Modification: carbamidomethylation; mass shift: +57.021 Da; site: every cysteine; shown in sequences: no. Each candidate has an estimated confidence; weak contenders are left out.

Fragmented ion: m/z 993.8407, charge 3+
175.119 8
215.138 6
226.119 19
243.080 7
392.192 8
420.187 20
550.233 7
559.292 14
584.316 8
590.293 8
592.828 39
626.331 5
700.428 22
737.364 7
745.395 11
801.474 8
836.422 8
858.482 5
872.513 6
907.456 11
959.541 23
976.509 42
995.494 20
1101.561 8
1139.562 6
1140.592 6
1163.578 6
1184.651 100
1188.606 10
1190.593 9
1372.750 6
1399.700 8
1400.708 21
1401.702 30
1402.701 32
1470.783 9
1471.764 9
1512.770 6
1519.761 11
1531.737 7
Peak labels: y6 = 700.428, y7 +T = 801.474, y8 +A = 872.513, y9 +S = 959.541, y11 +PQ = 1184.651, y11 2+ = 592.828, b4 = 420.187, b6 +AV = 590.293, b7 +F = 737.364, b8 +V = 836.422, b9 +A = 907.456, y11-NH3 2+ = 584.316, a4 = 392.192, internal TL = 215.138, internal PQ = 226.119
Best hit: FGQSAVFVASTLMENGGVPQSATPETLLK (90%)
Bonds covered: 10 of 28; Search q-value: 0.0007; Measured neutral mass: 2978.500 Da

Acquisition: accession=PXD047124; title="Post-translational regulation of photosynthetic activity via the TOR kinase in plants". The sample material stems from Nicotiana benthamiana. Sample details: material: leaf; treatment: biotin labelling; extract: streptavidin enrichment of biotinylated proteins. Proteolysis was carried out with trypsin. Acquisition details: instrument Q Exactive, fragmentation HCD.